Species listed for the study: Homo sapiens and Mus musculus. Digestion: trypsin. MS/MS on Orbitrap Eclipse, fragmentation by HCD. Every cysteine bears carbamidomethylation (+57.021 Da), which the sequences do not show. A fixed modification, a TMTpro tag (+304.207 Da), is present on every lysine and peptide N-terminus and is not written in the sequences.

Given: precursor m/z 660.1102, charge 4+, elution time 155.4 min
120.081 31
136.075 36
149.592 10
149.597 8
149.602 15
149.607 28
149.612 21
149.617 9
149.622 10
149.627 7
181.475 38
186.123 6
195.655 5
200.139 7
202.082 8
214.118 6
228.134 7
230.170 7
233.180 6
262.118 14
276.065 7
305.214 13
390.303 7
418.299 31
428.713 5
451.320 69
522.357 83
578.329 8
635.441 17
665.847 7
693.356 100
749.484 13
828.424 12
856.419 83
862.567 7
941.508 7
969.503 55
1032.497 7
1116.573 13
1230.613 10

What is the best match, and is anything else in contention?
ICDYLFNVSNSSALNLAK
Estimated probability: 99%

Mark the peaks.
m/z 120.08: F immonium
m/z 136.08: Y immonium
m/z 186.12: internal NV-CO
m/z 200.14: internal LN-CO
m/z 202.08: internal SN
m/z 214.12: internal NV
m/z 228.13: internal LN
m/z 262.12: internal FN
m/z 276.07: internal CD
m/z 305.21: whole tag
m/z 390.30: a1
m/z 418.30: b1
m/z 451.32: y1
m/z 522.36: y2
m/z 578.33: b2
m/z 635.44: y3
m/z 693.36: b3
m/z 749.48: y4
m/z 828.42: a4
m/z 856.42: b4
m/z 862.57: y5
m/z 941.51: a5
m/z 969.50: b5
m/z 1116.57: b6
m/z 1230.61: b7

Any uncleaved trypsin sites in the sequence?
Missed cleavages: none.

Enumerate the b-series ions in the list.
b1, b2, b3, b4, b5, b6 and b7.

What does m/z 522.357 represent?
m/z 522.357: y2, the last 2 residues (AK), charge 1+.

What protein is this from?
Double-stranded RNA-specific adenosine deaminase (Adar, Q99MU3, Mus musculus), residues 256 to 273.